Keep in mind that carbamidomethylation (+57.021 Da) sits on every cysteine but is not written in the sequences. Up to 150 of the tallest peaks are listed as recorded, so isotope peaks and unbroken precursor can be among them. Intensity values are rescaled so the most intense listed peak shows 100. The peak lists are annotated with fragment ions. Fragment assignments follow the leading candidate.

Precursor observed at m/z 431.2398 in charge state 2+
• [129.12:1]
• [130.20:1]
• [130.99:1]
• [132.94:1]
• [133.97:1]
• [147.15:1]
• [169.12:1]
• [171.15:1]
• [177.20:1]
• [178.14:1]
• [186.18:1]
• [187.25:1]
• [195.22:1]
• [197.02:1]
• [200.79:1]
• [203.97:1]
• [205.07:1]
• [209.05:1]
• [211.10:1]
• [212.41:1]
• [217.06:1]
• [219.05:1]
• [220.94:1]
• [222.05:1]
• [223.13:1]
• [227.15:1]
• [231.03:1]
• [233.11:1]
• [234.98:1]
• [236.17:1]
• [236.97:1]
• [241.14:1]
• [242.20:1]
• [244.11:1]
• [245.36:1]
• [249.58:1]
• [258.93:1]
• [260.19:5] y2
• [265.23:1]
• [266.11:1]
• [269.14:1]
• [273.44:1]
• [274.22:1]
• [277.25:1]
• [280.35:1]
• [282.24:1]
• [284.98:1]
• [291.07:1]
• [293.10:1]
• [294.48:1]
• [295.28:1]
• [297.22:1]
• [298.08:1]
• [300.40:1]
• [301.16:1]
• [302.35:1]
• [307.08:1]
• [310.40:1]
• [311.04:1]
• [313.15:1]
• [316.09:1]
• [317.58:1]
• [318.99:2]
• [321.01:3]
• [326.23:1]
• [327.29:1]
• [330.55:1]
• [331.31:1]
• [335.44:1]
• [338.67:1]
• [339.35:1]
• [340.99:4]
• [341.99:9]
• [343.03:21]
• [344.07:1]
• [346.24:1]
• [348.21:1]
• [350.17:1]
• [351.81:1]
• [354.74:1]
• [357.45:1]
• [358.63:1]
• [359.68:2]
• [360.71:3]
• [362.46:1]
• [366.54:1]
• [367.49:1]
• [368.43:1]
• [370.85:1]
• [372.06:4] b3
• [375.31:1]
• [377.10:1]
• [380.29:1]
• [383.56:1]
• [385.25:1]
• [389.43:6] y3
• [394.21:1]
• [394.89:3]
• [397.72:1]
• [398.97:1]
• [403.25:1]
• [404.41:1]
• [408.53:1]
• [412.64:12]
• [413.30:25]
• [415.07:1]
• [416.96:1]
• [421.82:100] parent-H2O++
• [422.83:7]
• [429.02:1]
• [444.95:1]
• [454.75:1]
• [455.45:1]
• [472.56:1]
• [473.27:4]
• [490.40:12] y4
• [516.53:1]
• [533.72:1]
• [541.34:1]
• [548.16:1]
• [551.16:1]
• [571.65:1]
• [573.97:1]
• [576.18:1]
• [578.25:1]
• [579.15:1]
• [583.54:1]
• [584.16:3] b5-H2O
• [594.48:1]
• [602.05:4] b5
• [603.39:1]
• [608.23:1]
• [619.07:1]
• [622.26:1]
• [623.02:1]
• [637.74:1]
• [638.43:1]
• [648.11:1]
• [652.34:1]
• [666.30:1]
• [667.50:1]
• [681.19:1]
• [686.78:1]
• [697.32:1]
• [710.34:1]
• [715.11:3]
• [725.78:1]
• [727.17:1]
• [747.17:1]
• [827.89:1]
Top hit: (-17.03)-QFITEIK, probability 0.99
PTMs: cyclisation to pyroglutamate on the N-terminus
Theoretical neutral mass: 860.4644 Da
Intensity explained: 50%
Cleavages seen: 3 of 6
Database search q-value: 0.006

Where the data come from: Sample: Trichonephila clavipes. Recorded for this sample: material: dragline silk. Proteins were cut into peptides with trypsin. Instrument: LTQ Orbitrap. Fragment tolerance: 0.5 m/z.